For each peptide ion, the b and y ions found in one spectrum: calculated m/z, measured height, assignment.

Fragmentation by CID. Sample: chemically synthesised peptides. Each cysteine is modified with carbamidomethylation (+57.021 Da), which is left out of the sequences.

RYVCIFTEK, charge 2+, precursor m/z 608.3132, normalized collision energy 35
276.155 0.12 y2+
290.139 0.02 b4++
320.172 0.02 b2+
346.681 0.01 b5++
377.203 0.30 y3+
419.240 0.11 b3+
420.215 0.05 b6++
448.731 0.02 y7++
470.739 0.15 b7++
524.271 0.27 y4+
535.260 0.03 b8++
579.271 0.34 b4+
637.356 0.06 y5+
692.355 0.75 b5+
797.386 0.10 y6+
839.423 0.87 b6+
896.455 0.21 y7+
940.471 0.60 b7+
1059.518 0.12 y8+
1069.514 1.00 b8+

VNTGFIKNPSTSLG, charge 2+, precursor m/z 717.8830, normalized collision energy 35
214.119 0.04 b2+
276.155 0.08 y3+
315.166 0.09 b3+
372.188 0.04 b4+
377.203 0.08 y4+
464.235 0.08 y5+
486.269 0.09 b9++
519.256 0.25 b5+
529.785 0.06 b10++
532.293 0.08 y10++
560.803 0.08 y11++
561.288 0.74 y6+
580.309 0.17 b11++
611.327 0.92 y12++
623.825 0.74 b12++
632.340 0.55 b6+
668.349 0.06 y13++
675.331 0.42 y7+
680.367 0.96 b13++
760.435 0.30 b7+
803.426 1.00 y8+
874.478 0.70 b8+
916.510 0.85 y9+
971.531 0.08 b9+
1058.563 0.23 b10+
1063.578 0.23 y10+
1120.600 0.26 y11+
1159.611 0.43 b11+
1221.647 0.25 y12+
1246.643 0.19 b12+

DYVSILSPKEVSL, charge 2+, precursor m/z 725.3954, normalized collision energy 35
219.134 0.17 y2+
279.098 0.07 b2+
318.202 0.03 y3+
378.166 0.07 b3+
447.245 0.12 y4+
465.198 0.05 b4+
566.798 0.03 b10++
575.340 0.05 y5+
578.282 0.16 b5+
586.350 0.04 y11++
616.332 0.19 b11++
659.848 0.93 b12++
667.882 0.05 y12++
672.393 0.59 y6+
691.366 0.56 b6+
759.425 0.99 y7+
778.398 0.24 b7+
872.509 0.64 y8+
985.593 0.08 y9+
1003.546 0.02 b9+
1072.625 0.18 y10+
1132.589 0.21 b10+
1171.693 0.03 y11+
1231.657 1.00 b11+
1318.689 0.13 b12+

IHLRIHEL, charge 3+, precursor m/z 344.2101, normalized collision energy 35
132.102 0.05 y1+
251.150 0.13 b2+
261.145 0.02 y2+
364.234 0.01 b3+
385.743 0.17 b6++
390.740 0.27 y6++
450.264 0.29 b7++
459.269 1.00 y7++
520.335 0.02 b4+
667.389 0.02 y5+

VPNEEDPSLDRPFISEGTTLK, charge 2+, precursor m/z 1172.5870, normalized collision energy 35
361.245 0.02 y3+
440.214 0.03 b4+
519.314 0.08 y5+
569.257 0.09 b5+
624.851 0.03 y11++
648.356 0.02 y6+
675.320 0.02 b12++
684.284 0.69 b6+
735.388 0.08 y7+
805.396 0.01 b14++
830.949 0.75 y15++
848.472 0.02 y8+
868.368 0.02 b8+
888.462 0.05 y16++
913.434 0.03 b16++
952.984 0.06 y17++
981.452 0.02 b9+
992.468 0.03 b18++
995.541 0.04 y9+
1017.505 0.04 y18++
1042.992 0.04 b19++
1074.526 0.22 y19++
1092.594 0.09 y10+
1096.479 0.24 b10+
1099.534 0.07 b20++
1123.053 0.06 y20++
1248.695 0.38 y11+
1252.580 0.08 b11+
1363.722 0.04 y12+
1476.806 0.03 y13+
1496.702 0.04 b13+
1563.838 0.01 y14+
1609.786 0.07 b14+
1660.891 1.00 y15+
1696.818 0.02 b15+
1775.917 0.04 y16+
1825.860 0.06 b16+
1983.929 0.02 b18+

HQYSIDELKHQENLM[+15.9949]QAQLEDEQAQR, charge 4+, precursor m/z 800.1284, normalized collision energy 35
258.614 0.02 b4++
266.125 0.01 b2+
303.178 0.06 y2+
315.156 0.01 b5++
373.675 0.03 y6++
374.215 0.09 y3+
429.188 0.04 b3+
437.190 0.02 b7++
438.196 0.02 y7++
460.562 0.02 b11+++
493.733 0.01 b8++
494.738 0.08 y8++
502.273 0.12 y4+
503.576 0.05 b12+++
516.220 0.02 b4+
541.590 0.03 b13+++
557.780 0.04 b9++
558.768 0.04 y9++
579.285 0.02 b14+++
594.286 0.06 y10++
626.309 0.13 b10++
628.297 0.07 b15+++
629.304 0.04 b5+
631.316 0.14 y5+
658.315 0.11 y11++
670.983 0.17 b16+++
690.339 0.10 b11++
694.662 0.42 b17+++
695.320 0.14 y17+++
731.833 0.28 y12++
737.348 1.00 b18+++
738.019 0.18 y18+++
744.331 0.11 b6+
746.343 0.40 y6+
754.860 0.12 b12++
775.043 0.89 b19+++
775.713 0.33 y19+++
788.375 0.14 y13++
811.882 0.17 b13++
818.727 0.38 y20+++
845.397 0.04 y14++
856.399 0.38 b21+++
857.070 0.12 y21+++
868.424 0.10 b14++
873.374 0.05 b7+
875.385 0.58 y7+
894.764 0.05 y22+++
899.413 0.34 b22+++
909.918 0.03 y15++
923.775 0.03 y23+++
941.941 0.42 b15++
965.779 0.27 b24+++
973.947 0.08 y16++
978.130 0.02 y24+++
986.458 0.06 b8+
988.469 0.30 y8+
1005.971 0.13 b16++
1008.465 0.52 b25+++
1020.816 0.08 y25+++
1041.489 0.20 b17++
1042.477 0.10 y17++
1105.518 0.14 b18++
1106.524 0.15 y18++
1114.553 0.04 b9+
1116.528 0.16 y9+
1162.060 0.05 b19++
1163.066 0.08 y19++
1187.565 0.05 y10+
1226.582 0.02 b20++
1227.588 0.03 y20++
1251.612 0.05 b10+
1284.095 0.02 b21++
1315.624 0.01 y11+
1379.670 0.01 b11+

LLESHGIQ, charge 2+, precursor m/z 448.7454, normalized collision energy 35
227.175 0.37 b2+
335.661 0.05 y6++
356.218 0.08 b3+
392.203 0.08 y7++
541.273 0.15 y5+
670.315 1.00 y6+
783.400 0.07 y7+

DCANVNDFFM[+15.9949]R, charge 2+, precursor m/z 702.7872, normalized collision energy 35
276.065 0.11 b2+
322.154 0.09 y2+
347.102 0.07 b3+
461.145 0.14 b4+
469.223 0.27 y3+
560.213 0.55 b5+
565.258 0.05 y9++
616.291 0.19 y4+
645.274 0.06 y10++
674.256 0.09 b6+
731.318 0.24 y5+
789.283 0.08 b7+
845.361 1.00 y6+
936.352 0.09 b8+
944.429 0.28 y7+
1058.472 0.31 y8+
1083.420 0.06 b9+
1129.510 0.25 y9+
1230.455 0.05 b10+

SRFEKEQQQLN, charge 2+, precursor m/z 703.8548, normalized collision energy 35
244.140 0.11 b2+
246.145 0.04 y2+
324.677 0.05 b5++
374.203 0.06 y3+
389.198 0.03 b6++
391.209 0.05 b3+
453.227 0.05 b7++
502.262 0.02 y4+
508.754 0.08 y8++
517.257 0.04 b8++
520.251 0.64 b4+
581.286 0.17 b9++
582.288 0.35 y9++
630.321 0.46 y5+
637.828 1.00 b10++
648.346 0.44 b5+
660.339 0.03 y10++
759.363 0.16 y6+
777.389 0.26 b6+
887.458 0.20 y7+
905.448 0.36 b7+
1016.501 0.05 y8+
1033.506 0.27 b8+
1161.565 0.08 b9+
1163.569 0.05 y9+